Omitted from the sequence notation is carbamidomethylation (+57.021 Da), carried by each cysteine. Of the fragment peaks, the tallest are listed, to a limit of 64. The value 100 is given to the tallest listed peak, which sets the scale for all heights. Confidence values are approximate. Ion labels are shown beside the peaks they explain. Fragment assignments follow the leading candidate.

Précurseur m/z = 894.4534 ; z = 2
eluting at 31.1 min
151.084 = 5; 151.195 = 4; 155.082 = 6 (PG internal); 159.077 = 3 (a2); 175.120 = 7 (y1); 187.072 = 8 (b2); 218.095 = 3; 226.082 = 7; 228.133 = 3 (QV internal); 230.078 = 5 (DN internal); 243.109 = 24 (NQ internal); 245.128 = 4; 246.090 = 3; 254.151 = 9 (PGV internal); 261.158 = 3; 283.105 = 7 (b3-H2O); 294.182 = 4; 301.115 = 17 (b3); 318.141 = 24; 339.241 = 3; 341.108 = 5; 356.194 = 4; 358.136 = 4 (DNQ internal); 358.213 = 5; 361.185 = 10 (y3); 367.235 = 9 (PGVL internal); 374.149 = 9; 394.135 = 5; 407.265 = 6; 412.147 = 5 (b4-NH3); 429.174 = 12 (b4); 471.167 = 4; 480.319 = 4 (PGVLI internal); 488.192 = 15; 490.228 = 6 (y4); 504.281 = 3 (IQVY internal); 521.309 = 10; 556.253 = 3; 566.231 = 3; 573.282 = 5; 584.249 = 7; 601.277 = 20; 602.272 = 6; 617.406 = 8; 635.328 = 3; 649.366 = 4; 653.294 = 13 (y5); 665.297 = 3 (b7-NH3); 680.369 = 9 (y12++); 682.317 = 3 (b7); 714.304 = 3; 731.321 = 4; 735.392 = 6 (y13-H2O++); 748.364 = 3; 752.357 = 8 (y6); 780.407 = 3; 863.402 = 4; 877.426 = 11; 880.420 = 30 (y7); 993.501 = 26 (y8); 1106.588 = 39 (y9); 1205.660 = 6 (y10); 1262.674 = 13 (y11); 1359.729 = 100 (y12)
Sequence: ADNQPGVLIQVYEGER [confident, 99%]
Mods: none; Elemental formula: C77H122N22O27; Precursor mass error: +4.1 ppm; Intensity explained: 66%; Backbone bonds with an ion: 13 of 15; Neutral mass: 1786.892 Da; Residues the ladder does not order: A1-D2, G14-E15

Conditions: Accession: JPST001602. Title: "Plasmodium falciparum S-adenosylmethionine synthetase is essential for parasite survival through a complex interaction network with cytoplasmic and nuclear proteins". Sample conditions: organism: Plasmodium falciparum; strain: NF54; extract: streptavidin pull-down of biotinylated proteins; method: nanoLC-MS/MS Orbitrap Exploris 480 DDA positive mode. The peptides result from digestion with trypsin. The peptide ions were fragmented by HCD.